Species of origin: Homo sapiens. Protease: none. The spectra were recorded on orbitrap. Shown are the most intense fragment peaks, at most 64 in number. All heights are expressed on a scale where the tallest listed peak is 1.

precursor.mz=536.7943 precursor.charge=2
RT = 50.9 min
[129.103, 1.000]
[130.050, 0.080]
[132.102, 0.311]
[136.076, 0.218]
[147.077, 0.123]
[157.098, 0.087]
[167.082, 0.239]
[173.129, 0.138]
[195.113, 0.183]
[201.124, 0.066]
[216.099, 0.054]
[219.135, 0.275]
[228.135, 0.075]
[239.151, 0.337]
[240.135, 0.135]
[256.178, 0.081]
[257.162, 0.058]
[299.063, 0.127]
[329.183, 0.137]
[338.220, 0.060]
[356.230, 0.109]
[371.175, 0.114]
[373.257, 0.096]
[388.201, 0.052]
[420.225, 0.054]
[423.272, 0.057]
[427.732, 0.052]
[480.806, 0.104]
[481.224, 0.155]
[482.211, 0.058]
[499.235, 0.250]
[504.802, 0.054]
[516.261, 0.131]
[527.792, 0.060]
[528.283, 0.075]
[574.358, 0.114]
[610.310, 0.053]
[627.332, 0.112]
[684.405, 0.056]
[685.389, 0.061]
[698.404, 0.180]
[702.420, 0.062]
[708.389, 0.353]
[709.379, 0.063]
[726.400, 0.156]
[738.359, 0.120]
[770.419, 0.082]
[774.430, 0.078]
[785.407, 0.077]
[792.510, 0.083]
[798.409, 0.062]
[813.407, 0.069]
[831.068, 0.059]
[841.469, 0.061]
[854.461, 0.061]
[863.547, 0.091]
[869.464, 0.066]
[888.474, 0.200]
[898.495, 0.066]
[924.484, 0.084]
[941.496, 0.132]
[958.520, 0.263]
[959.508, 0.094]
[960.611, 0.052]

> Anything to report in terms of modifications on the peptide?
Yes, the peptide is modified: cyclisation to pyroglutamate on the N-terminus.

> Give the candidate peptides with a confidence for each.
[Gln->pyro-Glu]-QMKQKVQSL
Probability: 99%

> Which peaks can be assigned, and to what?
132.102 y(1); 219.135 y(2); 574.358 y(5); 702.420 y(6); 371.175 b(3); 499.235 b(4); 627.332 b(5); 726.400 b(6); 854.461 b(7); 427.732 b(7)++; 941.496 b(8); 201.124 y(2)-H2O; 329.183 y(3)-H2O; 684.405 y(6)-H2O; 685.389 y(6)-NH3; 481.224 b(4)-H2O; 482.211 b(4)-NH3; 610.310 b(5)-NH3; 708.389 b(6)-H2O; 709.379 b(6)-NH3; 698.404 a(6); 527.792 precursor-H2O++; 528.283 precursor-NH3++; 356.230 int. QKV; 388.201 int. MKQ

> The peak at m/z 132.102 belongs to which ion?
The peak at m/z 132.102 belongs to y(1), i.e. the last residue (L), charge 1+.

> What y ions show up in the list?
y1, y2, y5 and y6.